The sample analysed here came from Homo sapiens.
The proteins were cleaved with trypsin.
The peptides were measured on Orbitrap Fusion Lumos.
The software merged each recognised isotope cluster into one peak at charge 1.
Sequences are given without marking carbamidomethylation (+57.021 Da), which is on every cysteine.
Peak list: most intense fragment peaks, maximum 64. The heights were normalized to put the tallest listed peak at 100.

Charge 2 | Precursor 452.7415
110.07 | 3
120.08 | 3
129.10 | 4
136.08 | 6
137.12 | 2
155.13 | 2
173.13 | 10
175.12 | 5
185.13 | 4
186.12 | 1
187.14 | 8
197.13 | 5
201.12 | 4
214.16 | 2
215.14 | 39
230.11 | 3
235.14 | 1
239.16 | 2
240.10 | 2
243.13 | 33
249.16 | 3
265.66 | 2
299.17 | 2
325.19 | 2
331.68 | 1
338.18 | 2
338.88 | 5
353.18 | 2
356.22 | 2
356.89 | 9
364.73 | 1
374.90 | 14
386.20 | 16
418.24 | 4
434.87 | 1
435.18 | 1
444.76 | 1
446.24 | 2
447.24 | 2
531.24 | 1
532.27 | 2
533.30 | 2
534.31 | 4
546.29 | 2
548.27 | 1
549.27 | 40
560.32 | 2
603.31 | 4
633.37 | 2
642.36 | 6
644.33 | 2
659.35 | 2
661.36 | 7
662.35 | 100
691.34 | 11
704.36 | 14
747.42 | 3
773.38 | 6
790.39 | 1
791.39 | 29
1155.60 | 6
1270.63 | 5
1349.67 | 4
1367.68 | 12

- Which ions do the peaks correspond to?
  185.13 y1, 299.17 y2, 386.20 y3, 549.27 y4, 662.35 y5, 331.68 y5++, 791.39 y6, 243.13 b2, 356.22 b3, 773.38 y6-H2O, 215.14 a2, 136.08 immonium Y

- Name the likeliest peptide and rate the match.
  LELYSNR[Label:13C(6)15N(4)] [99%]

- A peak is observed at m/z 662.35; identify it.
  m/z 662.35 is assigned as y5, that is, the last 5 residues (LYSNR), charge 1+.

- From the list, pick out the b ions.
  b2 and b3.

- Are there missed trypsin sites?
  Missed cleavages: none.